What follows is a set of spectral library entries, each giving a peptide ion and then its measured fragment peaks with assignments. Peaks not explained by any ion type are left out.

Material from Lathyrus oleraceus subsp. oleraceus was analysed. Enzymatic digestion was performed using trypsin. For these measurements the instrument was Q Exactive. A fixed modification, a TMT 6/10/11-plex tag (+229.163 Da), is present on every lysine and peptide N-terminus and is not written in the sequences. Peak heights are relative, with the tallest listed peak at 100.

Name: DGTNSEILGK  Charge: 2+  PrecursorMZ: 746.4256
230.170	89	tag ion
345.197	29	b1
376.276	24	y1
402.219	11	b2
433.297	46	y2
475.272	11	a3
503.266	11	b3
546.381	31	y3
589.311	6	a4
617.308	18	b4
659.464	17	y4
676.348	10	a5
686.333	5	b5-H2O
704.341	19	b5
737.917	7	p-NH3++
788.507	9	y5
805.389	19	a6
815.375	6	b6-H2O
833.385	79	b6
918.476	16	a7
946.467	31	b7
989.592	5	y7
1059.552	13	b8
1116.573	6	b9
1147.656	12	y9
1491.838	100	p
P(correct): 0.99

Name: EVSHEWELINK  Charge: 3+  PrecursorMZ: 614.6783
110.072	56	imm. H
159.092	32	imm. W
197.103	2	int. SH-CO
225.098	2	int. SH
230.170	49	tag ion
267.108	3	int. HE
288.134	4	int. EW-CO
298.118	6	int. EW-H2O
316.129	9	int. EW
331.218	6	a1
359.212	24	b1
376.275	26	y1
397.206	3	b5-H2O++
427.162	2	int. EWE-H2O
430.286	10	a2
445.172	2	int. EWE
458.281	31	b2
473.292	10	y2-NH3
490.244	2	b6-H2O++
490.319	59	y2
517.318	10	a3
527.303	19	b3-H2O
545.313	83	b3
554.767	3	b7-H2O++
603.403	34	y3
654.377	65	a4
664.360	30	b4-H2O
682.372	83	b4
716.486	21	y4
783.421	20	a5
811.413	100	b5
827.518	4	y5-H2O
845.529	12	y5
1031.610	3	y6
1126.541	40	b7
P(correct): 0.99

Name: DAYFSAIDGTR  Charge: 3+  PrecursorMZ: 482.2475
112.087	3	imm. R-NH3
120.081	91	imm. F
136.076	39	imm. Y
158.092	15	y1-NH3
159.076	7	int. SA
175.119	26	y1
229.118	3	int. ID
230.170	24	tag ion
259.140	9	y2-NH3
276.167	3	y2
315.177	4	y3-H2O
316.162	7	y3-NH3
333.188	79	y3
345.197	49	b1
388.239	36	a2
416.234	100	b2
430.204	3	y4-H2O
431.189	8	y4-NH3
448.215	38	y4
551.303	47	a3
561.299	24	y5
579.297	98	b3
632.335	15	y6
698.370	14	a4
719.368	16	y7
726.367	21	b4
785.401	5	a5
795.388	28	b5-H2O
813.398	15	b5
P(correct): 0.99